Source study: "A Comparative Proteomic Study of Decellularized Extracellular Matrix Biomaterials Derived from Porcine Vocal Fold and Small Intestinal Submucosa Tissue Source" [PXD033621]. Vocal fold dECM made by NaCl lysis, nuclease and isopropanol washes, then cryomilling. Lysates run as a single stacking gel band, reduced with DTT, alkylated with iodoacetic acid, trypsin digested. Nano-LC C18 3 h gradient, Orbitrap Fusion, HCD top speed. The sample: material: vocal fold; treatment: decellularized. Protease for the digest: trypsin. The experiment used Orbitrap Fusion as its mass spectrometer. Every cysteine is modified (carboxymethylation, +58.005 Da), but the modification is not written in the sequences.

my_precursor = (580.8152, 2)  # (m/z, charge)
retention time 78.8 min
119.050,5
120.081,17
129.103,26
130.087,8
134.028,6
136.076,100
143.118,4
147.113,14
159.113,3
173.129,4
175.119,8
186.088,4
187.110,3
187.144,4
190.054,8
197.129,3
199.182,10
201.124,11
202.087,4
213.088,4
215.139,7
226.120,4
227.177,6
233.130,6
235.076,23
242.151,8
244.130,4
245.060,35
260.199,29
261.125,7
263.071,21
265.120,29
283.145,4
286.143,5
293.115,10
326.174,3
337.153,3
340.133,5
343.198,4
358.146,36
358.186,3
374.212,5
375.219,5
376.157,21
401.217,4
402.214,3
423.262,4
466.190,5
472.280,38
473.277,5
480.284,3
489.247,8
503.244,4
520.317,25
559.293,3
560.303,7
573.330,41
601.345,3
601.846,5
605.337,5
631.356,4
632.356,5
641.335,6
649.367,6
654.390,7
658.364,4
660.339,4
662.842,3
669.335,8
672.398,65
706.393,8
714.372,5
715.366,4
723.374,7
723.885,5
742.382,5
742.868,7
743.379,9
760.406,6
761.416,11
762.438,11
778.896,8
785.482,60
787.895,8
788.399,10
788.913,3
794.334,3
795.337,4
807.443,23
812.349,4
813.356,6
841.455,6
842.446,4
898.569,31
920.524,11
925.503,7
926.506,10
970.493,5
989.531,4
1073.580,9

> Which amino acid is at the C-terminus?
K = lysine.

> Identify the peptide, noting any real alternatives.
CTLLVTPDLK
ID confidence: secure

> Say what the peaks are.
147.113 y1
260.199 y2
472.280 y4
573.330 y5
672.398 y6
785.482 y7
898.569 y8
263.071 b2
376.157 b3
129.103 y1-H2O
130.087 y1-NH3
654.390 y6-H2O
245.060 b2-H2O
358.146 b3-H2O
134.028 a1
235.076 a2
173.129 VT-CO internal
187.144 TL-CO internal
197.129 TL-H2O internal
199.182 LL-CO internal
201.124 VT internal
213.088 PD internal
215.139 TL internal
227.177 LL internal
326.174 PDL internal

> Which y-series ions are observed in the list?
y1, y2, y4, y5, y6, y7 and y8.

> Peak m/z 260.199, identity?
m/z 260.199 represents y2, namely the last 2 residues (LK), charge 1+.

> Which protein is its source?
Myomesin 2 (MYOM2, A0A8D1E6J6), residues 321 to 330 (shared; other genes: 1).